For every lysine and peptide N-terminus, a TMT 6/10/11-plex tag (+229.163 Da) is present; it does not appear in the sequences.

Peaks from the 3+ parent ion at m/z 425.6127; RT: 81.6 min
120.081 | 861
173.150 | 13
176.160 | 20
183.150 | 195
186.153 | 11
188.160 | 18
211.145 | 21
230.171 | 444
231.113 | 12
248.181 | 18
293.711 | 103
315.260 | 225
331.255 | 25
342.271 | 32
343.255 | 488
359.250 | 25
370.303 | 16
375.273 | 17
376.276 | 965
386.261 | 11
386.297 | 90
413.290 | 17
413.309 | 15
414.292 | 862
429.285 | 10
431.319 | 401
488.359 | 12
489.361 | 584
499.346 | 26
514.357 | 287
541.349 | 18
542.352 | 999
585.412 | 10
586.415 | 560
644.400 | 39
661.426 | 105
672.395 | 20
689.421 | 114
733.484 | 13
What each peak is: imm(F) (120.081); int(PI-CO) (183.150); int(PI) (211.145); cleaved tag (230.171); y(3)++ (293.711); a(1) (315.260); b(1) (343.255); y(1)-NH3 (359.250); y(1) (376.276); a(2) (386.297); b(2) (414.292); y(2) (489.361); a(3) (514.357); b(3) (542.352); y(3) (586.415); a(4) (661.426); b(4)-NH3 (672.395); b(4) (689.421); y(4) (733.484)
Call: IAQFPIK, 0.99
Protein: Reduction of Rh1, isoform A (roh, Q0E8X7)
Position in protein: 25-31
Species: Drosophila melanogaster
Order not fixed by the main ion series: none

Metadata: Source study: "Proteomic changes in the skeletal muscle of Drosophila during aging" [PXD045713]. The analysed material came from Drosophila melanogaster. Sample details: run type: fraction series; strain: w1118; material: thorax (skeletal muscle), male; mixed conditions: age 1 week and 8 weeks; fraction: 13. Digest: trypsin. Spectra were recorded on Orbitrap Fusion using HCD fragmentation.